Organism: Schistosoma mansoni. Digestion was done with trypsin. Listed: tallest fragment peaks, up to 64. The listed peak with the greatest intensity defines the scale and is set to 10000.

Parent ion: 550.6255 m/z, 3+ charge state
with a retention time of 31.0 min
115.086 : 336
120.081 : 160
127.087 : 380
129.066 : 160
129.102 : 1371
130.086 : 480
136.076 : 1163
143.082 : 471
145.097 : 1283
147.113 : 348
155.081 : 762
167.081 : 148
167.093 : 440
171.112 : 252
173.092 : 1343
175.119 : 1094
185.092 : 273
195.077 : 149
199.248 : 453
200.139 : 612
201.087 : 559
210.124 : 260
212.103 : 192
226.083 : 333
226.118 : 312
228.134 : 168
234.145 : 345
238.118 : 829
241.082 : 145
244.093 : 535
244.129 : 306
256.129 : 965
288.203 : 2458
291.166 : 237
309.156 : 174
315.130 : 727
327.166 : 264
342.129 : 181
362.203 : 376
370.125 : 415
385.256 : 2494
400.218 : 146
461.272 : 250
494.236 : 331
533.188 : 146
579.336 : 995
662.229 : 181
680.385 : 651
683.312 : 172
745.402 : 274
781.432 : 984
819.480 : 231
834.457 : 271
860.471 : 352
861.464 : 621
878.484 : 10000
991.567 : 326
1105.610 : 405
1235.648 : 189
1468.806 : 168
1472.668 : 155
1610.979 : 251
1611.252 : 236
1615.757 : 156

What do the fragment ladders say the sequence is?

Precursor: m/z 550.6255; charge: 3+; neutral mass: 1648.855 Da.

Start at 19.018 (water plus a proton) and follow the y series from the C-terminus:
y1 175.119: +156.101 = R
y2 288.203: +113.084 = L/I
y3 385.256: +97.053 = P
y4 579.336: +194.080 = H(+57.02)
y5 680.385: +101.049 = T
y6 781.432: +101.047 = T
y7 878.484: +97.052 = P
y8 991.567: +113.083 = L/I
y9 1105.610: +114.043 = N
What remains between the final y ion and the whole peptide (MH+)? 544.25 = residues left unassigned

The steps fix [544.25]NLPTTH[Carbamidomethyl]PLR, where a mass stands for residues that they leave open. L = Leu or Ile.

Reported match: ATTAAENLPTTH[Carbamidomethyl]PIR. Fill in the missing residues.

544.25 = ATTAAE (calculated 544.249)
Its calculated mass is 1648.853 Da, and the precursor gives 1648.855.

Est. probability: 90%
Labelled peaks: 115.086 (internal-AA-CO), 143.082 (internal-AA), 145.097 (a2), 155.081 (b2-H2O), 173.092 (b2), 175.119 (y1), 200.139 (internal-NL-CO), 201.087 (internal-AE), 226.083 (internal-EN-H2O), 226.118 (internal-TAA-H2O), 228.134 (internal-NL), 244.093 (internal-EN), 244.129 (internal-TAA), 256.129 (b3-H2O), 288.203 (y2), 315.130 (internal-AEN), 327.166 (b4-H2O), 385.256 (y3), 494.236 (internal-PTTH[Carbamidomethyl]), 579.336 (y4), 680.385 (y5), 781.432 (y6), 860.471 (y7-H2O), 861.464 (y7-NH3), 878.484 (y7), 991.567 (y8), 1105.610 (y9)